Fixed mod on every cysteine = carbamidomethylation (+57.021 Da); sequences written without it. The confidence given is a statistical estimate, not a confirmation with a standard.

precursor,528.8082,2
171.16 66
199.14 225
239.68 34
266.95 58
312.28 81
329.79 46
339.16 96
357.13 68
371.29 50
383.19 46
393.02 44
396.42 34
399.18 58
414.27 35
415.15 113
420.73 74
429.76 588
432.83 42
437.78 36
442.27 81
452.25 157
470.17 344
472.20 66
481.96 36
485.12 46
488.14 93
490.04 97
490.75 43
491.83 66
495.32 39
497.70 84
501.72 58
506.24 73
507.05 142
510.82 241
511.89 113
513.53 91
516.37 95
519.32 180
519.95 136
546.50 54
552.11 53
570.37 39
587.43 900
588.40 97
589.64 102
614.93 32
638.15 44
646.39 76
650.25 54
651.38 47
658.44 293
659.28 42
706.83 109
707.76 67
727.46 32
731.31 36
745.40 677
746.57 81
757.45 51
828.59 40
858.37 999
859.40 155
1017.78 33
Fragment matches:
y6: 490.04
y7 +P: 587.43
y8 +A: 658.44
y8^2: 329.79
y9 +S: 745.40
y10 +I: 858.37
y10^2: 429.76
b2 +VV: 199.14
b3 +I: 312.28
b4 +S: 399.18
b5 +A: 470.17
y6-H2O: 472.20
y7-NH3: 570.37
y9-H2O: 727.46
b5-H2O: 452.25
a2: 171.16
a4: 371.29
a5: 442.27
prec-H2O^2: 519.95
y7 M+1: 588.40
y8 M+1: 659.28
y9 M+1: 746.57
y10 M+1: 859.40
Top hit: VVISAPASGGAK
Est. probability: 0.99
Mods: none; Elemental formula: C46H81N13O15; Theoretical neutral mass: 1055.5975 Da; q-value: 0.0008

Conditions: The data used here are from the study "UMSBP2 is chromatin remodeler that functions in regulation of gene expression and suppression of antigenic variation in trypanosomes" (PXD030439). In terms of species, the sample is from Trypanosoma brucei. Sample conditions: material: cell lysate; treatment: affinity pull-down with TbUMSBP2 bait; extract: high-salt eluate, SDS-PAGE gel band, tryptic digest. Protein cleavage by trypsin. Acquired on LTQ Orbitrap with CID. The fragment scans are low resolution (about ±0.5 m/z).